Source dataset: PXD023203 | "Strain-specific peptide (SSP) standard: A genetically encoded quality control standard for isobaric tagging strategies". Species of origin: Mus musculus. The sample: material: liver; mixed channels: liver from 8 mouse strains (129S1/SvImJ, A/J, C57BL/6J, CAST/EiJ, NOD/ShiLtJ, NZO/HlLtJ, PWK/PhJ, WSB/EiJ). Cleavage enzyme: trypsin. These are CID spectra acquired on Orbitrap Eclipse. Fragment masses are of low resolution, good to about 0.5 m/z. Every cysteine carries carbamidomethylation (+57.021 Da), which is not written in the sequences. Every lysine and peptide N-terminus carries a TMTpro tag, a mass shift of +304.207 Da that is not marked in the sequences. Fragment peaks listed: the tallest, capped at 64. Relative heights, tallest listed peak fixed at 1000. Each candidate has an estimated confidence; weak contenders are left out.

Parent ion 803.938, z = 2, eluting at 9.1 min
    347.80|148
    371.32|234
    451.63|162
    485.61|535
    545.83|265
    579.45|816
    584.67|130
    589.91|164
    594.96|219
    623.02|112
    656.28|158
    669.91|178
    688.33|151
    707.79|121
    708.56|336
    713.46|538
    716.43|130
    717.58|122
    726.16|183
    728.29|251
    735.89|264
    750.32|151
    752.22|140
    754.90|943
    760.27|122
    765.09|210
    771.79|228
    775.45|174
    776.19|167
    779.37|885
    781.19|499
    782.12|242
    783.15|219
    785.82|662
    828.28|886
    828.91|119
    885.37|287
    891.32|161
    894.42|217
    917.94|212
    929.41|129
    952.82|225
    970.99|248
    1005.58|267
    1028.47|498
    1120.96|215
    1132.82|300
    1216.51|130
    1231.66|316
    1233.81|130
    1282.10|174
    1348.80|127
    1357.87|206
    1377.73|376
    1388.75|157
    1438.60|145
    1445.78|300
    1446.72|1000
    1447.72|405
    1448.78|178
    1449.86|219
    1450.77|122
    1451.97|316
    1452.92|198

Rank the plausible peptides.
AHAEDAEGAK (99%)

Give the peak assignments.
579.45 = y3, 708.56 = y4, 713.46 = b4, 779.37 = y5, 828.28 = b5, 894.42 = y6, 1005.58 = y7-H2O, 1028.47 = b7, 1231.66 = y9

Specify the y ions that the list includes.
y3, y4, y5, y6 and y9.

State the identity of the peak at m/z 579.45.
The ion y3 gives the peak at m/z 579.45; it corresponds to the last 3 residues (GAK), charge 1+.

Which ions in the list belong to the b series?
b4, b5 and b7.

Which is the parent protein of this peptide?
N-acetylglutamate synthase, mitochondrial (Nags, Q8R4H7), residues 54 to 63.